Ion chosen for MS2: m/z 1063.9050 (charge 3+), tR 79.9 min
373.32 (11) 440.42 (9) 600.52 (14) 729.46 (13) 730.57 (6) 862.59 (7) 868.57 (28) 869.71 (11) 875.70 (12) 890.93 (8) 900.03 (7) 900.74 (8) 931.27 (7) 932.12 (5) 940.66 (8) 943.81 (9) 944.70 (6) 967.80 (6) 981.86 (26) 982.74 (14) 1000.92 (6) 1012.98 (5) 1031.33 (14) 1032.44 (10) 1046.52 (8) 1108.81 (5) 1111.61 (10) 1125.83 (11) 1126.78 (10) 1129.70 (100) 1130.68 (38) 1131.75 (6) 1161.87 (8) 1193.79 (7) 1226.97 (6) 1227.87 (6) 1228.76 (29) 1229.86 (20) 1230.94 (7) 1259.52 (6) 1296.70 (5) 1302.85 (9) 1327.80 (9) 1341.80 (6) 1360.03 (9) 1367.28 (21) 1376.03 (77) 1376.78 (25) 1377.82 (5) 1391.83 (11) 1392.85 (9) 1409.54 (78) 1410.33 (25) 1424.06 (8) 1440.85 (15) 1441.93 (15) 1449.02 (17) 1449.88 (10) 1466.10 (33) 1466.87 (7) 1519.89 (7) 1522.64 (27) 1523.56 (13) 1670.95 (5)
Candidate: IINVPFAIADATTLTEAGYVGEDVENILLK
Confidence in the match: fair
Next best: LLNVPFAIADATTLTEAGYVGEDVENILLK (speculative)
Observed mass: 3188.693 Da
Peak labels (first sequence):
373.32 (11) [y3] 440.42 (9) [b4] 600.52 (14) [y5] 729.46 (13) [y6] 730.57 (6) [y6 M+1] 862.59 (7) [b17-H2O++] 868.57 (28) [b8] 869.71 (11) [b8 M+1] 875.70 (12) [y16++] 890.93 (8) [?] 900.03 (7) [b18++] 900.74 (8) [?] 931.27 (7) [?] 932.12 (5) [?] 940.66 (8) [?] 943.81 (9) [y8] 944.70 (6) [y8 M+1] 967.80 (6) [?] 981.86 (26) [b19++] 982.74 (14) [?] 1000.92 (6) [?] 1012.98 (5) [?] 1031.33 (14) [b20++] 1032.44 (10) [?] 1046.52 (8) [?] 1108.81 (5) [b11-NH3] 1111.61 (10) [y10-H2O] 1125.83 (11) [b11] 1126.78 (10) [b11 M+1] 1129.70 (100) [y10] 1130.68 (38) [y10 M+1] 1131.75 (6) [?] 1161.87 (8) [y22++] 1193.79 (7) [?] 1226.97 (6) [?] 1227.87 (6) [?] 1228.76 (29) [y11] 1229.86 (20) [y11 M+1] 1230.94 (7) [?] 1259.52 (6) [?] 1296.70 (5) [?] 1302.85 (9) [?] 1327.80 (9) [b13] 1341.80 (6) [?] 1360.03 (9) [?] 1367.28 (21) [?] 1376.03 (77) [y26++] 1376.78 (25) [?] 1377.82 (5) [?] 1391.83 (11) [y12] 1392.85 (9) [y12 M+1] 1409.54 (78) [b27++] 1410.33 (25) [?] 1424.06 (8) [?] 1440.85 (15) [b14] 1441.93 (15) [b14 M+1] 1449.02 (17) [y13] 1449.88 (10) [y13 M+1] 1466.10 (33) [b28++] 1466.87 (7) [?] 1519.89 (7) [y14] 1522.64 (27) [b29++] 1523.56 (13) [?] 1670.95 (5) [b16]

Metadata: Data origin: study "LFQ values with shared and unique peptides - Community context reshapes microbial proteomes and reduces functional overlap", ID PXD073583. Recorded for this sample: medium: YCFA medium. Enzymatic digestion was performed using trypsin. Ions fragmented via CID. MS2 resolution: low (0.5 m/z tolerance).